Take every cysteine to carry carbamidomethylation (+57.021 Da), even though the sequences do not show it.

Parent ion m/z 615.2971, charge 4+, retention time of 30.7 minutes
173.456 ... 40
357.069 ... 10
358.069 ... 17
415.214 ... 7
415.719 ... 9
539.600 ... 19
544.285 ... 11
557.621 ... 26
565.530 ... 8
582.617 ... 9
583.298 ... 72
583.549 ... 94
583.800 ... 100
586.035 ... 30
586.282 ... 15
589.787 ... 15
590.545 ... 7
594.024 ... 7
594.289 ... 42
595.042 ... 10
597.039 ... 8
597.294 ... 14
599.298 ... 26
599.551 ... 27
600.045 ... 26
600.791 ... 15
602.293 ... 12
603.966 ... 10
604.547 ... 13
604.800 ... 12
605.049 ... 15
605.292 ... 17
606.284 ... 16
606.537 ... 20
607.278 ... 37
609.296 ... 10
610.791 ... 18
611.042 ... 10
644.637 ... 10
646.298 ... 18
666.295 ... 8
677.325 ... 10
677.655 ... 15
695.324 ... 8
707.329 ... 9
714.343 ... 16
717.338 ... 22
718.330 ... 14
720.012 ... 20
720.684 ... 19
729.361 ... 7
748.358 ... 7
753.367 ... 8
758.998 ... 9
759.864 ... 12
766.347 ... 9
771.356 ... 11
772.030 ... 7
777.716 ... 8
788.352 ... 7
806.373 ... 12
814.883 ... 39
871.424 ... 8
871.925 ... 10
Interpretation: none found
Neutral mass: 2457.159 Da

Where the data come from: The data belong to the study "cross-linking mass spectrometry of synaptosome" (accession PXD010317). Organism(s): Mus musculus. Sample details: run type: fraction series; strain: C57BL/6; material: cerebellum; extract: synaptosome fraction; treatment: DSSO cross-linking; fraction: SCX fraction 17. Enzymatic digestion was performed using trypsin. Instrument = LTQ Orbitrap Elite; fragmentation = CID.